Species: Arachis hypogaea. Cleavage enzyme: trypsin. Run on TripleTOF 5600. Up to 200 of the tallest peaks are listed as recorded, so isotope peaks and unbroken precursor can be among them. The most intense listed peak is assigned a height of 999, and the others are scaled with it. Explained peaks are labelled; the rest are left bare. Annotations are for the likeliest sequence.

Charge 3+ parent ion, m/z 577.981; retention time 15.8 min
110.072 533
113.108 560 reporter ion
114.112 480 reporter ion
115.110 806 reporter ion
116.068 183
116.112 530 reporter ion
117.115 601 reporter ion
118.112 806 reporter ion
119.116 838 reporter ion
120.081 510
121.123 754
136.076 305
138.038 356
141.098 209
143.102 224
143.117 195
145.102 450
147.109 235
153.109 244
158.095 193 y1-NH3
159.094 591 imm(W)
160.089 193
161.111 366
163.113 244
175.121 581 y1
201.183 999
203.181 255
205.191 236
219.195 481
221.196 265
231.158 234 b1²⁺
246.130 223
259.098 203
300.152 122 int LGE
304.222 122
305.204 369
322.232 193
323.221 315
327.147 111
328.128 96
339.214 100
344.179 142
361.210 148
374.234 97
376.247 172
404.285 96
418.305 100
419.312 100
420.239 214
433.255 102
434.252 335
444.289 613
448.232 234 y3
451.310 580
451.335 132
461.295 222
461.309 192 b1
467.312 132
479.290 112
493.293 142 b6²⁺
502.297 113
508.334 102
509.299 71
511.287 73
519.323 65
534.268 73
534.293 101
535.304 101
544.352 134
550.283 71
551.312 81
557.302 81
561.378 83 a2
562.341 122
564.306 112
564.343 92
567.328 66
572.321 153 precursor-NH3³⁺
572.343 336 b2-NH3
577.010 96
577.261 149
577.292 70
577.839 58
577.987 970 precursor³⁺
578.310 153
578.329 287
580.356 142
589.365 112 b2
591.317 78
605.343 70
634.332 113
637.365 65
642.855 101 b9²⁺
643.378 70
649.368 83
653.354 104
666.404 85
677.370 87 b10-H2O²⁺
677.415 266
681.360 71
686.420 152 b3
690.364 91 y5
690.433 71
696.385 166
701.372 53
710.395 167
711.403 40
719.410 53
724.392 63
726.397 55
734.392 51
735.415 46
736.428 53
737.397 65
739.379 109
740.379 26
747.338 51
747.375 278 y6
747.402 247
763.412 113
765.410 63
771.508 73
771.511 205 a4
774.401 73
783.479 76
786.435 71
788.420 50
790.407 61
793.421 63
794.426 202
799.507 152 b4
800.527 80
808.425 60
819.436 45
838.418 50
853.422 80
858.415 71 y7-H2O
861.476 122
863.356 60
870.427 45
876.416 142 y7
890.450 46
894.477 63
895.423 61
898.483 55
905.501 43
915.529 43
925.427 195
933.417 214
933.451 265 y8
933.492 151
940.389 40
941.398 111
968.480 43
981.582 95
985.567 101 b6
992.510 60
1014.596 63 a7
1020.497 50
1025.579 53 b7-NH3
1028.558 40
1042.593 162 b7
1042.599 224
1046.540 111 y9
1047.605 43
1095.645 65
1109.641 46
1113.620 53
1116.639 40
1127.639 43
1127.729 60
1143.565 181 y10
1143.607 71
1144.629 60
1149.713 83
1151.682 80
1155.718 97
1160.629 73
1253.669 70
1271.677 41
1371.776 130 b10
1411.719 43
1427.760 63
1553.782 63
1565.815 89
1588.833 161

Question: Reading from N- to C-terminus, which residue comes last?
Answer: The residue is arginine (R).

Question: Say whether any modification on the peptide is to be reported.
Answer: Yes, report an iTRAQ 8-plex tag on the N-terminus.

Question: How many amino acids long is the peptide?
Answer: Residues: 12.

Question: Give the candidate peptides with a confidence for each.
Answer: (itraq8)-RQPLGEGLESWR
Posterior probability: 99%